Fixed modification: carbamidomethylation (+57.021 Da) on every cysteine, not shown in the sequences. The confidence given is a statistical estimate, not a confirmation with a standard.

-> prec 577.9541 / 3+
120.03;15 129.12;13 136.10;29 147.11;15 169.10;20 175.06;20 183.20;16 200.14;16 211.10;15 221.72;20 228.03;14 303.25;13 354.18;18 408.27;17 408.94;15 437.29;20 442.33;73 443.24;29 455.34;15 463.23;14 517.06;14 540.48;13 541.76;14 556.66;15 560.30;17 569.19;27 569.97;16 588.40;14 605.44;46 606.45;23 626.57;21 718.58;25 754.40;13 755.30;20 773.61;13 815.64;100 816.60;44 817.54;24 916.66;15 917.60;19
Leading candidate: GSTGCPAGQTPLYPAVR
Estimated confidence: confident
Close rivals: none
Mods: only the fixed ones; Calculated monoisotopic mass: 1730.8410 Da; Explained intensity: 57%; Bonds covered: 9 of 16; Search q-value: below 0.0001; Protein match: Uncharacterized protein (TGME49_286600, S8FBH9); Protein positions: 121-137; Species: Toxoplasma gondii; Measured neutral mass: 1730.840 Da; Stretches of unproven order: G1-G4, A7-Q9, P14-V16
Explained peaks:
120.03;15(unknown) 129.12;13(unknown) 136.10;29(Imm-Y) 147.11;15(unknown) 169.10;20(unknown) 175.06;20(y1) 183.20;16(unknown) 200.14;16(unknown) 211.10;15(unknown) 221.72;20(y4 2+) 228.03;14(unknown) 303.25;13(b4) 354.18;18(unknown) 408.27;17(unknown) 408.94;15(b9 2+) 437.29;20(unknown) 442.33;73(y4) 443.24;29(y4 M+1) 455.34;15(unknown) 463.23;14(b5) 517.06;14(unknown) 540.48;13(unknown) 541.76;14(unknown) 556.66;15(unknown) 560.30;17(b6) 569.19;27(unknown) 569.97;16(unknown) 588.40;14(y5-NH3) 605.44;46(y5) 606.45;23(y5 M+1) 626.57;21(unknown) 718.58;25(y6) 754.40;13(unknown) 755.30;20(unknown) 773.61;13(unknown) 815.64;100(y7) 816.60;44(y7 M+1) 817.54;24(unknown) 916.66;15(y8) 917.60;19(b10)

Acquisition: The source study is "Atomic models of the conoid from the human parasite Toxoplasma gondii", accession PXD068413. Species sampled: Toxoplasma gondii. The digestion used trypsin. Measurements were performed with Orbitrap Eclipse as the instrument. The fragment scans are low resolution (about ±0.5 m/z).